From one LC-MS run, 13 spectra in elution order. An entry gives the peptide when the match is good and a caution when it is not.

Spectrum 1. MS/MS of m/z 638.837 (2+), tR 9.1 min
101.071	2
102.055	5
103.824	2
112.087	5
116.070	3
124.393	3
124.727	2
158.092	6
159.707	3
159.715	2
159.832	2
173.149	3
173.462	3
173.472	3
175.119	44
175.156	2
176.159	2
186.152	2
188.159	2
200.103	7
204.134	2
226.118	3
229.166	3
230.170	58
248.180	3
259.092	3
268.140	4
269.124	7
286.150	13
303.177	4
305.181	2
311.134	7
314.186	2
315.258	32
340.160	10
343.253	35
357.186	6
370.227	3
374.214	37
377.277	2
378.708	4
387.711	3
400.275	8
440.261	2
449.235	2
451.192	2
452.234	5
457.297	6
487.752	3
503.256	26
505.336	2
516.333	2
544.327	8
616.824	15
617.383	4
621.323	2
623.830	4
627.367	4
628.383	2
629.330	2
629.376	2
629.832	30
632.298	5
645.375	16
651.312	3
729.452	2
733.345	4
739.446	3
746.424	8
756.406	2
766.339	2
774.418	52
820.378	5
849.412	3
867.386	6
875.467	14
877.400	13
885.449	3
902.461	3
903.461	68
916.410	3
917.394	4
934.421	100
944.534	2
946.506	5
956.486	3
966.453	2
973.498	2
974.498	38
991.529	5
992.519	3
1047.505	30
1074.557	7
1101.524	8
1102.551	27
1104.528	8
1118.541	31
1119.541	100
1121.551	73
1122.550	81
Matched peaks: y(1) (175.12); y(2) (303.18); y(3) (374.21); y(4) (503.26); y(5) (632.30); y(6) (733.35); y(7) (820.38); y(8) (877.40); y(9) (934.42); b(1) (343.25); b(2) (400.28); b(3) (457.30); b(4) (544.33); b(5) (645.38); b(6) (774.42); b(7) (903.46); b(8) (974.50); b(9) (1102.55); y(1)-NH3 (158.09); y(2)-NH3 (286.15); y(3)-NH3 (357.19); y(9)-H2O (916.41); y(9)-NH3 (917.39); b(5)-H2O (627.37); b(6)-H2O (756.41); b(7)-H2O (885.45); b(8)-H2O (956.49); a(1) (315.26); a(4) (516.33); a(5) (617.38); a(6) (746.42); a(7) (875.47); a(8) (946.51); a(9) (1074.56); parent-H2O++ (629.83); int(AQ) (200.10); int(EE) (259.09); immonium Q (101.07); immonium E (102.06); immonium R-NH3 (112.09); intact tag (230.17)
Call: [+229.1629]-IGGSTEEAQR
How sure: 0.99
Theoretical neutral mass: 1275.6622 Da
Bonds covered: 9 of 9
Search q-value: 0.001

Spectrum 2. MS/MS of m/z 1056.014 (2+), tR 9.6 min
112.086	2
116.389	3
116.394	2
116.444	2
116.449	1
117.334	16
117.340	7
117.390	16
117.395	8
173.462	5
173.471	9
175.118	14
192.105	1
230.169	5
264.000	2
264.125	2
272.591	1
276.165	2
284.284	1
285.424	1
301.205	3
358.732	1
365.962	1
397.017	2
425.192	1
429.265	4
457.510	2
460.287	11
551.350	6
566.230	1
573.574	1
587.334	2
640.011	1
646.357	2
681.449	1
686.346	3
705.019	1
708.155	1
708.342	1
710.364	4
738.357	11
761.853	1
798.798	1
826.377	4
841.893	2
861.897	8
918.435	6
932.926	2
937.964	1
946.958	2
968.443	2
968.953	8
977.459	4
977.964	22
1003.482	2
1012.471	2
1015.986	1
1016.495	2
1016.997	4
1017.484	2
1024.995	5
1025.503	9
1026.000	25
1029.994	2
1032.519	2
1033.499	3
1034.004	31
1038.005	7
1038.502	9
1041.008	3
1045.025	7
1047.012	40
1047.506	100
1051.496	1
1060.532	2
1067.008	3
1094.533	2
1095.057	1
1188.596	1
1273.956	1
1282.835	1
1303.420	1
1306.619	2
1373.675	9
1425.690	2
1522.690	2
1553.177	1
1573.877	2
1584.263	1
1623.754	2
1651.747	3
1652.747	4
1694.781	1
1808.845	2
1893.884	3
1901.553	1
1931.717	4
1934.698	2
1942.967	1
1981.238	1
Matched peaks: y(1) (175.12); y(2) (276.17); y(4) (460.29); y(10) (1060.53); y(11) (1188.60); y(13) (1373.68); y(16)++ (841.89); b(1) (301.21); b(2) (429.27); b(4) (587.33); b(5) (738.36); b(8) (1051.50); b(13) (1522.69); b(14) (1651.75); y(6)-NH3 (686.35); a(5) (710.36); a(14) (1623.75); parent-H2O++ (1047.01); parent-NH3++ (1047.51); immonium R-NH3 (112.09); intact tag (230.17); b(14) iso1 (1652.75)
Call: [+229.1629]-AQASEGQQAGTQNEALTR with a sodium ion in place of a proton (+21.982 Da) (unlocalised)
How sure: 0.90

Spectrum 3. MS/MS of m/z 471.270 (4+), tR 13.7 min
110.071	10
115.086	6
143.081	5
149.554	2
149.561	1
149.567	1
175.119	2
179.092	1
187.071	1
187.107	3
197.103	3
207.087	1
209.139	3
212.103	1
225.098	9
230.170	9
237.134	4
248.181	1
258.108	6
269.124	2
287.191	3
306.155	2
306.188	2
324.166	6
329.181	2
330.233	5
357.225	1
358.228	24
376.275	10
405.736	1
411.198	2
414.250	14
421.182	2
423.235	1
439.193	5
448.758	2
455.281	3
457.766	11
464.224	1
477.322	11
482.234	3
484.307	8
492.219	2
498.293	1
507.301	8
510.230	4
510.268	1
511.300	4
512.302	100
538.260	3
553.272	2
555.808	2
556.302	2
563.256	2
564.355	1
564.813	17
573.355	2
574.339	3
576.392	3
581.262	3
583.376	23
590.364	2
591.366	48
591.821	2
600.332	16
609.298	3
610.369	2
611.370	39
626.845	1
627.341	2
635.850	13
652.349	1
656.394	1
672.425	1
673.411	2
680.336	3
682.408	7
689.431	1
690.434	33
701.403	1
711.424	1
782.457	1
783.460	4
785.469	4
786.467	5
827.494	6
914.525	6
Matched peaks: y(1) (376.28); y(2) (477.32); y(3) (591.37); y(4) (690.43); y(5) (827.49); y(5)++ (414.25); y(6) (914.53); y(6)++ (457.77); y(7)++ (507.30); y(8)++ (564.81); y(9)++ (600.33); y(10)++ (635.85); b(1) (287.19); b(2) (358.23); b(3) (455.28); b(4) (512.30); b(5) (611.37); b(6) (682.41); y(3)-H2O (573.36); y(3)-NH3 (574.34); y(4)-H2O (672.43); y(4)-NH3 (673.41); y(5)-NH3++ (405.74); y(6)-H2O++ (448.76); y(7)-H2O++ (498.29); y(8)-H2O++ (555.81); y(8)-NH3++ (556.30); y(9)-NH3++ (591.82); y(10)-H2O++ (626.85); y(10)-NH3++ (627.34); a(2) (330.23); a(4) (484.31); a(5) (583.38); int(AA-CO) (115.09); int(AA) (143.08); int(AD) (187.07); int(VS) (187.11); int(SH-CO) (197.10); int(SH-H2O) (207.09); int(HV-CO) (209.14); int(SH) (225.10); int(HV) (237.13); int(AAD) (258.11); int(VSH-H2O) (306.16); int(VSH) (324.17); int(VSHV) (423.24); int(DVSH) (439.19); immonium H (110.07); intact tag (230.17)
Call: [+229.1629]-GAPGVAADVSHVNTK[+229.1629] isolated at M+1
How sure: 0.99
Theoretical neutral mass: 1880.0522 Da
Bonds covered: 14 of 14
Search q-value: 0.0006

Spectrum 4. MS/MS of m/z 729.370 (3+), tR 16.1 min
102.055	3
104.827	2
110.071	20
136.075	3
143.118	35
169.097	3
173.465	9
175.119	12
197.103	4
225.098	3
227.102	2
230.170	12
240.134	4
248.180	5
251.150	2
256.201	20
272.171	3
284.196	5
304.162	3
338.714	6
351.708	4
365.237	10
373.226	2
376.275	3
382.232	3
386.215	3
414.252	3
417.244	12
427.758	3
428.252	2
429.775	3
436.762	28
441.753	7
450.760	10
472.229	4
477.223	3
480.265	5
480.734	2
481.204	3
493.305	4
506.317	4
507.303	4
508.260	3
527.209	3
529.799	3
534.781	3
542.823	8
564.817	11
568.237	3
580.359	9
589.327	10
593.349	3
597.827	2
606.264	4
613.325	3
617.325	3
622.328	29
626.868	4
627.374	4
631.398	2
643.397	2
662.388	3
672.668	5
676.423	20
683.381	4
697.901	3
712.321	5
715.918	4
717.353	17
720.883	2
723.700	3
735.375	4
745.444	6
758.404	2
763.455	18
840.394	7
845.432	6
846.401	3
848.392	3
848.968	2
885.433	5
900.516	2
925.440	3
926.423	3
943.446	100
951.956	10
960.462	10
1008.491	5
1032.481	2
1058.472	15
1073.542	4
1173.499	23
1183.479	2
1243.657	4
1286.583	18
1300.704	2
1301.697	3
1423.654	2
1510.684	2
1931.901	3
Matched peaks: none
Call: none found

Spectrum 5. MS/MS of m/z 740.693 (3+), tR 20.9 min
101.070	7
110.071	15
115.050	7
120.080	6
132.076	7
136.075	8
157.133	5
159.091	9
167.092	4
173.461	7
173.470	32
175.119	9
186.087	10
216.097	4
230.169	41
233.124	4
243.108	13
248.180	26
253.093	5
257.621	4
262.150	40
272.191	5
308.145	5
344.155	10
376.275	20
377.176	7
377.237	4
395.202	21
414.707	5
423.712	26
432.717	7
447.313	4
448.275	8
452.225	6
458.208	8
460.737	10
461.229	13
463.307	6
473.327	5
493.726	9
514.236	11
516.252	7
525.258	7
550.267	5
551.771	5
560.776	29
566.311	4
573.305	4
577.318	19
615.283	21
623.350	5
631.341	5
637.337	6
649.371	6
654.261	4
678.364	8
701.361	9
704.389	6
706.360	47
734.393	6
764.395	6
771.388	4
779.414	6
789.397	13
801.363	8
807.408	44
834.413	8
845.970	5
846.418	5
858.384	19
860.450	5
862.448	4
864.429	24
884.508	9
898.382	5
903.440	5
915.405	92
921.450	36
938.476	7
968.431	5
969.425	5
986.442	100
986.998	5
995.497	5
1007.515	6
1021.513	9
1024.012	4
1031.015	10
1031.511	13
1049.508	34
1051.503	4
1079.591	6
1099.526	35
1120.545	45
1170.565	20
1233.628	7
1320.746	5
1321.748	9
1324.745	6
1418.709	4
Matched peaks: y(1) (175.12); y(2) (262.15); y(3) (377.18); y(4) (514.24); y(4)++ (257.62); y(5) (615.28); y(5)++ (308.15); y(6) (801.36); y(7) (858.38); y(8) (915.41); y(8)++ (458.21); y(9) (986.44); y(9)++ (493.73); y(10) (1099.53); y(10)++ (550.27); y(11) (1170.57); b(1) (377.24); b(2) (448.28); b(3) (577.32); b(4) (706.36); b(5) (807.41); b(6) (864.43); b(7) (921.45); b(8) (1049.51); b(9) (1120.55); b(10) (1233.63); b(13) (1418.71); y(8)-NH3 (898.38); y(9)-H2O (968.43); b(5)-H2O (789.40); b(6)-H2O (846.42); b(7)-H2O (903.44); a(4) (678.36); a(5) (779.41); a(8) (1021.51); int(GG) (115.05); int(GQ) (186.09); int(TGG) (216.10); int(GGQ) (243.11); int(HD) (253.09); int(TGGQ) (344.16); immonium Q (101.07); immonium H (110.07); immonium F (120.08); immonium W (159.09); intact tag (230.17)
Call: [+229.1629]-FAEETGGQALAGGWTHDSR isolated at M+1
How sure: 0.99
Theoretical neutral mass: 2218.0606 Da
Bonds covered: 18 of 18
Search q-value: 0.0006

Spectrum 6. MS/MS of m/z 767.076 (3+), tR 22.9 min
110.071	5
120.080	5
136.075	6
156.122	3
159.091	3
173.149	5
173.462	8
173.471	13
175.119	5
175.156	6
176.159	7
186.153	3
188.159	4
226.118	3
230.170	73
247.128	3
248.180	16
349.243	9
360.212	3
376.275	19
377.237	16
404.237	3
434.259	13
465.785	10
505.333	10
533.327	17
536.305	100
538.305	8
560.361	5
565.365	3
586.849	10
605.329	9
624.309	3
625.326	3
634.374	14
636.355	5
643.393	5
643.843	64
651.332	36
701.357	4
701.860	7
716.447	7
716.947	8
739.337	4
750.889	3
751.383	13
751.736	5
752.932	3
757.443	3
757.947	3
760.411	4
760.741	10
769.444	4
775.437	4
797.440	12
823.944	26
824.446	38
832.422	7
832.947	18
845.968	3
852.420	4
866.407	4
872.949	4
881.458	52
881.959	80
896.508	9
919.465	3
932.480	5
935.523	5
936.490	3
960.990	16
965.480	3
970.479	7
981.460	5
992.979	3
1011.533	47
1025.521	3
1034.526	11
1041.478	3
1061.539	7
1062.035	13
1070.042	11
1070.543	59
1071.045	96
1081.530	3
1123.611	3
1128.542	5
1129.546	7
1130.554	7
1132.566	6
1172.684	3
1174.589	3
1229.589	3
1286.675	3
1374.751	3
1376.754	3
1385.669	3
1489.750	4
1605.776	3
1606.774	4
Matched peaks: y(1) (376.28); y(2) (536.31); y(3) (651.33); y(5) (1123.61); y(6) (1286.68); y(6)++ (643.84); y(7)++ (701.36); y(8)++ (750.89); y(9)++ (832.42); y(11)++ (932.48); y(12)++ (960.99); b(1) (377.24); b(2) (434.26); b(3) (533.33); b(4) (634.37); b(5) (797.44); b(6) (896.51); b(7) (1011.53); b(8) (1174.59); b(10)++ (823.94); b(11)++ (881.46); b(11)-NH3++ (872.95); a(1) (349.24); a(3) (505.33); a(5) (769.44); int(DYK[+229.1629]) (636.36); int(DYK[+229.1629]D) (751.38); immonium F (120.08); immonium Y (136.08); intact tag (230.17); y(7)++ iso1 (701.86); b(10)++ iso1 (824.45); b(11)++ iso1 (881.96)
Call: [+229.1629]-FGVTYVDYK[+229.1629]DN[+0.9840]C[+57.0215]K[+229.1629] isolated at M+2
How sure: 0.90
Theoretical neutral mass: 2296.2018 Da
Bonds covered: 11 of 12

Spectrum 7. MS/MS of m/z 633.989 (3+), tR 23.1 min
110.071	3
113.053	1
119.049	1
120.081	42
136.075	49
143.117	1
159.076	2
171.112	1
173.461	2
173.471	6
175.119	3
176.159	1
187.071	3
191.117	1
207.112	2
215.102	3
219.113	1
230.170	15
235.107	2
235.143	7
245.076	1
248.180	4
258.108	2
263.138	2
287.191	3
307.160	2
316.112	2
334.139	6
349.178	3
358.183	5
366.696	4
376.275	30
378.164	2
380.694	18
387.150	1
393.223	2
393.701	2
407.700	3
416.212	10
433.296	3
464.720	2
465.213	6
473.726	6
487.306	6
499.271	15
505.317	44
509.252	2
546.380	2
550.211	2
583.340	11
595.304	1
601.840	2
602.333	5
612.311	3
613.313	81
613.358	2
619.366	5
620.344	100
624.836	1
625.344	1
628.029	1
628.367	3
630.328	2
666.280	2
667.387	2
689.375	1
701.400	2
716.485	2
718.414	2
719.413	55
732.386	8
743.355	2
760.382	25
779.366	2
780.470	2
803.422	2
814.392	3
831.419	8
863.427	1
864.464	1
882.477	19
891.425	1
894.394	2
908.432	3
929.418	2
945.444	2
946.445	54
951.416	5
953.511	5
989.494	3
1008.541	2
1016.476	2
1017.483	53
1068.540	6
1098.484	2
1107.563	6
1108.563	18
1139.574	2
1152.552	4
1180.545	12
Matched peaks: y(1) (376.28); y(2) (505.32); y(3) (620.34); y(4) (719.41); y(5) (882.48); y(6) (953.51); y(7) (1068.54); y(8) (1139.57); b(1) (287.19); b(3) (499.27); b(4) (613.31); b(5) (760.38); b(6) (831.42); b(7) (946.45); b(8) (1017.48); b(9) (1180.55); y(2)-H2O (487.31); y(3)-H2O (602.33); y(4)-H2O (701.40); y(5)-H2O (864.46); b(4)-H2O (595.30); b(5)-NH3 (743.36); b(6)-NH3 (814.39); b(7)-NH3 (929.42); a(5) (732.39); a(6) (803.42); a(8) (989.49); a(9) (1152.55); int(AD-CO) (159.08); int(AD) (187.07); int(FA-CO) (191.12); int(AY-CO) (207.11); int(VD) (215.10); int(FA) (219.11); int(AY) (235.11); int(YV-CO) (235.14); int(DE) (245.08); int(ADA) (258.11); int(YV) (263.14); int(FAD) (334.14); int(YVD) (378.16); immonium F (120.08); immonium Y (136.08); intact tag (230.17)
Call: [+229.1629]-GPDNFADAYVDEK[+229.1629] isolated at M+1
How sure: 0.99
Theoretical neutral mass: 1897.9464 Da
Bonds covered: 11 of 12
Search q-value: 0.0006

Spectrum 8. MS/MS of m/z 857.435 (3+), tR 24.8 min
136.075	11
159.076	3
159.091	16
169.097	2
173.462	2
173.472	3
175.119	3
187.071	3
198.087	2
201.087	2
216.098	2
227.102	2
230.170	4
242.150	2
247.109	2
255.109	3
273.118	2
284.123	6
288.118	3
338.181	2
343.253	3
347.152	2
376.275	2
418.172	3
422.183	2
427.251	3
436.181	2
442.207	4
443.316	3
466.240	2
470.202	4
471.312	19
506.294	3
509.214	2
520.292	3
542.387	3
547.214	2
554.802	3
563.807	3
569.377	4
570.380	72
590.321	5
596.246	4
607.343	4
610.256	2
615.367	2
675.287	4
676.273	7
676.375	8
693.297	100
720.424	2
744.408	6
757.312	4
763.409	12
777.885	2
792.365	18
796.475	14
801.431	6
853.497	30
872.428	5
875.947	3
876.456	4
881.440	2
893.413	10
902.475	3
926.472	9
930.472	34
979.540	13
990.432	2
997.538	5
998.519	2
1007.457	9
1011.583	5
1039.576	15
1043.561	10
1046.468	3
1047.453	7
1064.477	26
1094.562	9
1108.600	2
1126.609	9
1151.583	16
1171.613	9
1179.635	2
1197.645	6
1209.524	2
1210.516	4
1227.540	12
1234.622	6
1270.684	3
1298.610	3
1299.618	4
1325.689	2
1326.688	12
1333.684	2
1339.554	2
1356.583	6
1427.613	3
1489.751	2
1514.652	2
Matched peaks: y(1) (175.12); y(2) (338.18); y(3) (466.24); y(5) (676.38); y(6) (763.41); y(7) (926.47); y(9) (1094.56); y(10) (1151.58); y(11) (1298.61); b(1) (343.25); b(2) (471.31); b(4) (615.37); b(5) (744.41); b(6) (801.43); b(7) (930.47); b(8) (1043.56); b(9) (1171.61); b(10) (1270.68); y(11)-CH4SO (1234.62); y(12)-CH4SO (1333.68); a(2) (443.32); a(7) (902.48); int(QGS-H2O) (255.11); int(QGS) (273.12); immonium Y (136.08); intact tag (230.17); y(11) iso1 (1299.62)
Call: [+229.1629]-IQGSEGEIQVM[+15.9949]GPAYSPLQYR isolated at M+2
How sure: 0.99
Theoretical neutral mass: 2567.2893 Da
Bonds covered: 17 of 20
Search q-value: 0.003

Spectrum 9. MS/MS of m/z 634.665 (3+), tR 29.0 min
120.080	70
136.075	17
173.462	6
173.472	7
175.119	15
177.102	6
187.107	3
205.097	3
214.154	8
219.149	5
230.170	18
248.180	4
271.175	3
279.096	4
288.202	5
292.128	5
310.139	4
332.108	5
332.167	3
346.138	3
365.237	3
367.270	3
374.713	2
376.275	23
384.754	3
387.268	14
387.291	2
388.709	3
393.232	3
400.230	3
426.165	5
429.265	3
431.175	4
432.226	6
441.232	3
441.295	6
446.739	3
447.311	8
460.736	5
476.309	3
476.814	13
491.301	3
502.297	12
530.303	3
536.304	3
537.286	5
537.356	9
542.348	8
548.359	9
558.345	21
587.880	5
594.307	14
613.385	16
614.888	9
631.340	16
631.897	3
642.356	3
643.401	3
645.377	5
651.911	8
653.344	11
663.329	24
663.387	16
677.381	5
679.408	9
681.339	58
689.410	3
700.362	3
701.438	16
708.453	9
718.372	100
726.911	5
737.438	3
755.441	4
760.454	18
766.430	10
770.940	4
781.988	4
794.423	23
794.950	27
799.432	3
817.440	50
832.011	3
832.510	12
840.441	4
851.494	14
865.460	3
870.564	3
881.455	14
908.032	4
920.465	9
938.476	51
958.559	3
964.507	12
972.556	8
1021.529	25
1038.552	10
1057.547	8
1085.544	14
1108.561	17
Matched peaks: y(1) (175.12); y(2) (288.20); y(3) (387.27); y(4) (502.30); y(5) (631.34); y(6) (718.37); y(7) (817.44); y(8) (964.51); y(9) (1021.53); y(10) (1108.56); b(1) (393.23); b(3) (537.29); b(4) (594.31); b(5) (681.34); b(6) (794.42); b(7) (881.46); b(8) (938.48); b(9) (1085.54); y(2)-NH3 (271.18); y(6)-H2O (700.36); y(7)-H2O (799.43); b(5)-H2O (663.33); b(8)-H2O (920.47); a(1) (365.24); a(5) (653.34); a(6) (766.43); a(9) (1057.55); int(GF-CO) (177.10); int(VS) (187.11); int(GF) (205.10); int(SGF) (292.13); int(SQ[+0.9840]D) (332.11); int(VSQ[+0.9840]D) (431.18); immonium F (120.08); immonium Y (136.08); intact tag (230.17)
Call: [+229.1629]-YGSGSLSGFVSQ[+0.9840]DVLR
How sure: 0.99
Theoretical neutral mass: 1900.9733 Da
Bonds covered: 14 of 15
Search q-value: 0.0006

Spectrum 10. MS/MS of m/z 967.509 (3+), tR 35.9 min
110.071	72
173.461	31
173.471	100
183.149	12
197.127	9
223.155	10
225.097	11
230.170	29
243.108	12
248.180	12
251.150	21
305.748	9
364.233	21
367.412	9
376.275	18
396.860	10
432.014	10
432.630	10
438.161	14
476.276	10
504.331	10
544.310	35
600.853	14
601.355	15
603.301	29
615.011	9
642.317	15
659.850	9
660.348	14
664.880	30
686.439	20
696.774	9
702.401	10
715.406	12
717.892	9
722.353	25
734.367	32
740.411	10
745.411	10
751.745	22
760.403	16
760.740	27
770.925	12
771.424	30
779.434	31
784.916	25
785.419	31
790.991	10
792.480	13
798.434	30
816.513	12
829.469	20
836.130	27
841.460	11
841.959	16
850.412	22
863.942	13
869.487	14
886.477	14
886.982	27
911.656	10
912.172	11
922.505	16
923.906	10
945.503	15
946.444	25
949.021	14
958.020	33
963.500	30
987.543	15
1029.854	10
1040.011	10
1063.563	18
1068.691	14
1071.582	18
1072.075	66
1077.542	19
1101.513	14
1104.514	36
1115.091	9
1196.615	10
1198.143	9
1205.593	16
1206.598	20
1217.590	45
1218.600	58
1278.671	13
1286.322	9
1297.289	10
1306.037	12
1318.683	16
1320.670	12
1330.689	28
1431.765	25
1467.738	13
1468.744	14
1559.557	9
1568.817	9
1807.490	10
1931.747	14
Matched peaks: y(4) (476.28); y(6) (734.37); y(8) (946.44); y(10) (1104.51); y(11) (1217.59); y(12) (1330.69); y(13) (1467.74); b(4) (722.35); b(5) (850.41); b(6) (963.50); b(7) (1077.54); b(8) (1205.59); b(9) (1318.68); b(10) (1431.77); b(11) (1568.82); b(11)++ (784.92); b(12)++ (841.46); int(ILH) (364.23); immonium H (110.07); intact tag (230.17); b(11)++ iso1 (785.42); b(12)++ iso1 (841.96); b(8) iso1 (1206.60); y(11) iso1 (1218.60); y(13) iso1 (1468.74)
Call: [+229.1629]-DYVDQLNQILHILGTPN[+0.9840]EETLSR isolated at M+2
How sure: 0.90
Theoretical neutral mass: 2897.4974 Da
Bonds covered: 13 of 22

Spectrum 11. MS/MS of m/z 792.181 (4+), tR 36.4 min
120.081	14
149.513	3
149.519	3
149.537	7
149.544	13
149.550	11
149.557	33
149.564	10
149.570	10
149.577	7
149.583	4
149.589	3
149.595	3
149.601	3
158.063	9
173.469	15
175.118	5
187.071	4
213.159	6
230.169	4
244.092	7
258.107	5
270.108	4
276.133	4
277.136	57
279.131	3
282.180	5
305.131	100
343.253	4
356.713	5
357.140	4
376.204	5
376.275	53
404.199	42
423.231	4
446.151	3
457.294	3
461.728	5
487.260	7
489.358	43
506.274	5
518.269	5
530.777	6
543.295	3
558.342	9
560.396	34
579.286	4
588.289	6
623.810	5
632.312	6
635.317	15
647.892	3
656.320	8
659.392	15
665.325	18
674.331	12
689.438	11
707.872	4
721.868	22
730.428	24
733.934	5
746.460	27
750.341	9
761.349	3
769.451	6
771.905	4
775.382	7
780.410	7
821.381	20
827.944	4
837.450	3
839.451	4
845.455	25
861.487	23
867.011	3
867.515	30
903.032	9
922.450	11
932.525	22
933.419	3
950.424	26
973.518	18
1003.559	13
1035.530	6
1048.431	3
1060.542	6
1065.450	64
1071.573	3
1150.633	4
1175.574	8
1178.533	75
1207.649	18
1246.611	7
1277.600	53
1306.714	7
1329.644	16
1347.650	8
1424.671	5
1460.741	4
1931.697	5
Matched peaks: y(1) (376.28); y(2) (489.36); y(3) (560.40); y(4) (689.44); y(5) (746.46); y(6) (861.49); y(7) (932.53); y(8) (1003.56); y(9) (1150.63); y(10) (1207.65); y(11) (1306.71); b(1) (343.25); b(3) (457.29); b(4) (558.34); b(5) (659.39); b(6) (730.43); b(7) (845.46); b(8) (973.52); b(9) (1060.54); b(10) (1175.57); b(11) (1246.61); b(12) (1347.65); b(13) (1460.74); b(12)-H2O (1329.64); int(ADG) (244.09); int(AAD) (258.11); int(GFA) (276.13); int(DQSD) (446.15); immonium F (120.08); intact tag (230.17)
Call: [+229.1629]-IGGTTADQSDATIVLSVVGFAADGEALK[+229.1629] isolated at M+1
How sure: 0.99
Theoretical neutral mass: 3163.7018 Da
Bonds covered: 23 of 27
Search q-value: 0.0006

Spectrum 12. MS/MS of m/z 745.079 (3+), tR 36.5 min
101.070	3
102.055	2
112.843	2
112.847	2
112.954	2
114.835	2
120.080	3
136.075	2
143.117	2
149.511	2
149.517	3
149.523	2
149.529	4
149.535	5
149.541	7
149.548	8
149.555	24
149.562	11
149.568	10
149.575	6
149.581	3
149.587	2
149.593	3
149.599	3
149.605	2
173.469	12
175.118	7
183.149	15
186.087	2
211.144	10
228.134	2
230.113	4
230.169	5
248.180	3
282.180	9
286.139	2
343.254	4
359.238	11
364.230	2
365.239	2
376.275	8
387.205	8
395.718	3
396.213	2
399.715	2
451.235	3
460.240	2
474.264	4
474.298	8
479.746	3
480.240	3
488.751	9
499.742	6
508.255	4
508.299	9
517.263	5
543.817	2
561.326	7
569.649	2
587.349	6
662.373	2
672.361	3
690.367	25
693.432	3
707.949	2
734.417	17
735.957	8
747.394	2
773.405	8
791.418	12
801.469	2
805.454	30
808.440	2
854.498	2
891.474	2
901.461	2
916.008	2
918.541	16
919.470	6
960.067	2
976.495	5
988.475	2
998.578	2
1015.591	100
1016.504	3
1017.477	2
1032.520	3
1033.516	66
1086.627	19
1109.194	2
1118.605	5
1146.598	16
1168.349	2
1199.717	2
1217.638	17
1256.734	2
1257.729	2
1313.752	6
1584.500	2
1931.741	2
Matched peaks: y(1) (175.12); y(3) (359.24); y(4) (474.26); y(5) (587.35); y(6) (734.42); y(7) (805.45); y(8) (918.54); y(9) (1015.59); y(9)++ (508.30); y(10) (1086.63); y(10)++ (543.82); y(11) (1199.72); y(12) (1256.73); y(13) (1313.75); b(1) (343.25); b(2) (474.30); b(3) (561.33); b(4) (690.37); b(5) (791.42); b(6) (919.47); b(7) (976.50); b(8) (1033.52); b(9) (1146.60); b(10) (1217.64); b(4)-H2O (672.36); b(5)-H2O (773.41); b(6)-H2O (901.46); a(4) (662.37); a(6) (891.47); a(9) (1118.61); int(PL-CO) (183.15); int(QG) (186.09); int(PL) (211.14); int(GGL) (228.13); int(TQ) (230.11); int(LAP) (282.18); immonium Q (101.07); immonium E (102.06); immonium F (120.08); intact tag (230.17); y(12) iso1 (1257.73)
Call: [+229.1629]-LMSETQGGLAPLAFLN[+0.9840]ALR isolated at M+1
How sure: 0.90
Theoretical neutral mass: 2231.2187 Da
Bonds covered: 17 of 18

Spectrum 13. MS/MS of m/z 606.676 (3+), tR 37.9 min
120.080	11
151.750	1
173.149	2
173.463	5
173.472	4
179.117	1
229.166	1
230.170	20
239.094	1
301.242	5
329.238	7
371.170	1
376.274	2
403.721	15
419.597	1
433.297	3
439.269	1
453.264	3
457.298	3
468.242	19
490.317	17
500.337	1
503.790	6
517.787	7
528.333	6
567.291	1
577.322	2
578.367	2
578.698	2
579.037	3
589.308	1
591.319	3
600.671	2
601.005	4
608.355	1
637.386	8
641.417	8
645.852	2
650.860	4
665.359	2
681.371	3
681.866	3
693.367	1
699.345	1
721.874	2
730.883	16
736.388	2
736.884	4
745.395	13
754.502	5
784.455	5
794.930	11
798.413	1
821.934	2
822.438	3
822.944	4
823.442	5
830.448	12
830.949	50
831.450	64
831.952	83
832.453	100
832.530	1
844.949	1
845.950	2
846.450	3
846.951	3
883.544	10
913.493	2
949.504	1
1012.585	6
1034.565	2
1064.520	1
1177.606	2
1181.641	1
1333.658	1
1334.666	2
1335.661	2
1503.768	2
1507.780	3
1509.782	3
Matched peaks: y(1) (376.27); y(2) (433.30); y(3) (490.32); y(4) (637.39); y(5) (784.46); y(6)++ (468.24); y(7) (1064.52); y(8) (1177.61); y(8)++ (589.31); y(9)++ (645.85); y(10)++ (681.37); y(11)++ (745.40); b(1) (329.24); b(2) (457.30); b(3) (528.33); b(4) (641.42); b(5) (754.50); b(6) (883.54); b(7) (1034.57); b(8) (1181.64); y(11)-H2O++ (736.39); y(11)-NH3++ (736.88); a(1) (301.24); a(3) (500.34); parent-H2O+++ (600.67); parent-NH3+++ (601.01); immonium F (120.08); intact tag (230.17); y(10)++ iso1 (681.87)
Call: [+229.1629]-VQALIEEFFGGK[+229.1629] plus a sodium ion in place of a proton (+21.982 Da), site not determined
How sure: 0.90

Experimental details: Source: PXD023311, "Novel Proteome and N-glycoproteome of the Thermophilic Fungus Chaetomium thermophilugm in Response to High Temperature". Species of origin: Thermochaetoides thermophila. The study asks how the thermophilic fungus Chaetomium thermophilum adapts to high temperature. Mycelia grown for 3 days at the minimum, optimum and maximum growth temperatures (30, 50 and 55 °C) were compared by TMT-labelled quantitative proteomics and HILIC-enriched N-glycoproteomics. Sample conditions: strain: CGMCC 3.17990; material: mycelium; medium: CCM medium; time: 3 days growth; temperature: 30, 50 and 55 °C mixed in one TMT set; fraction: 3. Proteolysis was carried out with trypsin. Acquired on Q Exactive Plus with HCD.